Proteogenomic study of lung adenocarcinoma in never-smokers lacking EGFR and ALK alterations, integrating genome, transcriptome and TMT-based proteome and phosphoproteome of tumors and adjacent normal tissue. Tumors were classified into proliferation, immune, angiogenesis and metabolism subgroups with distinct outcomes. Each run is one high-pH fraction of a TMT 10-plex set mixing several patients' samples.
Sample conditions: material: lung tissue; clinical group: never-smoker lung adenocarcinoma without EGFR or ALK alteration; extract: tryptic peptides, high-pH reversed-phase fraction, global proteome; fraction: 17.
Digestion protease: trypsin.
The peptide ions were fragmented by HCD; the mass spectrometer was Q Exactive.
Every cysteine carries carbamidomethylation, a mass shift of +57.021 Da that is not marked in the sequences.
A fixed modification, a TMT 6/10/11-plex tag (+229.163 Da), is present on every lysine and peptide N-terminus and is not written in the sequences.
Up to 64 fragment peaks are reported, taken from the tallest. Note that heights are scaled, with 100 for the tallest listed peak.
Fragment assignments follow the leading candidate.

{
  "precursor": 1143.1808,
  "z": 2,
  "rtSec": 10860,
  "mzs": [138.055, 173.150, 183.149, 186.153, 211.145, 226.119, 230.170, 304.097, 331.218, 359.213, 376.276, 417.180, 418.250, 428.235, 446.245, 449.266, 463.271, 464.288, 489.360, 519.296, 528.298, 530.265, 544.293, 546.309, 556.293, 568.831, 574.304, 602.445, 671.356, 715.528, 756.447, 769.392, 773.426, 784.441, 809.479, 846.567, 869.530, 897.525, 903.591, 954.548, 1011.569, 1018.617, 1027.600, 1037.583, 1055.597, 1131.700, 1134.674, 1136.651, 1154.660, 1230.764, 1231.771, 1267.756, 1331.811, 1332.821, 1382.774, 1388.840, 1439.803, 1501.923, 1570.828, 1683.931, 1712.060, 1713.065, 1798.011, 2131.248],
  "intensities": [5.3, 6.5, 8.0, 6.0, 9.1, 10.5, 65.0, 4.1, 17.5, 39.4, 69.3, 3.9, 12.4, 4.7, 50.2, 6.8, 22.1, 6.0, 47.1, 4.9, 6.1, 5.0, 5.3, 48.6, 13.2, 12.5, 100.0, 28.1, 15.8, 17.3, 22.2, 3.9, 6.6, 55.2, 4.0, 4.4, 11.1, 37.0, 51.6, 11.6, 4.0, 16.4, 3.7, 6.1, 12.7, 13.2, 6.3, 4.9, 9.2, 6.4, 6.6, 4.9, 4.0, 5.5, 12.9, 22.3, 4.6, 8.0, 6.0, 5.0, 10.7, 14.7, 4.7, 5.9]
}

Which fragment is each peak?
y1 +K = 376.28 | y2 +L = 489.36 | y3 +L = 602.45 | y4 +L = 715.53 | y5 +M = 846.57 | y6 +G = 903.59 | y7 +D = 1018.62 | y8 +I = 1131.70 | y9 +V = 1230.76 | y10 +T = 1331.81 | y11 +G = 1388.84 | y12 +L = 1501.92 | y14 +PL = 1712.06 | b1 +E = 359.21 | b2 +S = 446.25 | b3 +Q = 574.30 | b4 +P = 671.36 | b5 +L = 784.44 | b6 +L = 897.53 | b7 +G = 954.55 | b8 +T = 1055.60 | b9 +V = 1154.66 | b10 +I = 1267.76 | b11 +D = 1382.77 | b12 +G = 1439.80 | b13 +M = 1570.83 | b14 +L = 1683.93 | b2-H2O = 428.24 | b3-H2O = 556.29 | b8-H2O = 1037.58 | b9-H2O = 1136.65 | a1 = 331.22 | a2 = 418.25 | a3 = 546.31 | a5 = 756.45 | a6 = 869.53 | a8 = 1027.60 | precursor-NH3^2+ = 1134.67 | internal-PL-CO = 183.15 | internal-PL = 211.15 | internal-QP = 226.12 | internal-DGM = 304.10 | internal-IDGM = 417.18 | intact tag = 230.17 | y9 iso1 = 1231.77 | y10 iso1 = 1332.82 | y14 iso1 = 1713.07

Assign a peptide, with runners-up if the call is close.
ESQPLLGTVIDGMLLLK 0.99

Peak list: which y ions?
y1, y2, y3, y4, y5, y6, y7, y8, y9, y10, y11, y12 and y14.

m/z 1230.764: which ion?
m/z 1230.764 is y9: the last 9 residues (VIDGMLLLK), charge 1+.

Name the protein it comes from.
Liver carboxylesterase 1 (CES1, P23141), residues 314 to 330.

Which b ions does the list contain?
b1, b2, b3, b4, b5, b6, b7, b8, b9, b10, b11, b12, b13 and b14.